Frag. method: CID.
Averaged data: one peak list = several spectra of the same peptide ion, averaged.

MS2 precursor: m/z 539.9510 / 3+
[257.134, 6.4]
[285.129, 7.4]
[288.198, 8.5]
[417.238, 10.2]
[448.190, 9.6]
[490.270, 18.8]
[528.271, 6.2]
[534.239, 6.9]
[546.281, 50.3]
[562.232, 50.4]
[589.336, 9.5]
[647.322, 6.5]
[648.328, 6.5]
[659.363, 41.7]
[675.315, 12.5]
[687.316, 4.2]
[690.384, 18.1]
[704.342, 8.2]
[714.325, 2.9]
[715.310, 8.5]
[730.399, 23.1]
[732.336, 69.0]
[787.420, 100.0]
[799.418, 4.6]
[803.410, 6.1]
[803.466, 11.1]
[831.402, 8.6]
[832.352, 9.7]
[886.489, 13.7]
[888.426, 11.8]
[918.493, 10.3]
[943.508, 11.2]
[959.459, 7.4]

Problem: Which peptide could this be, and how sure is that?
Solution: HFYNLGVGAIEEIR
Est. probability: 99%
Alternative assignments: none in contention

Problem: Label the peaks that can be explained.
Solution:
787.420  y7
732.336  b6
562.232  b4
546.281  y4
659.363  y5
730.399  y6
886.489  y8
675.315  b5
888.426  b8
943.508  y9
417.238  y3
448.190  b3
831.402  b7
288.198  y2
715.310  b6-NH3
704.342  a6
285.129  b2
959.459  b9
534.239  a4
647.322  a5
257.134  a2
528.271  y4-H2O
803.410  a7
714.325  b6-H2O

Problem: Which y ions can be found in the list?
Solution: y2, y3, y4, y5, y6, y7, y8 and y9.

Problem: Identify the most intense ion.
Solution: The m/z 787.420 peak is y7, meaning the last 7 residues (GAIEEIR), charge 1+.

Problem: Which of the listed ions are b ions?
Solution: b2, b3, b4, b5, b6, b7, b8 and b9.

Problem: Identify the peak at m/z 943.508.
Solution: The identity of the m/z 943.508 peak is y9: the last 9 residues (GVGAIEEIR), charge 1+.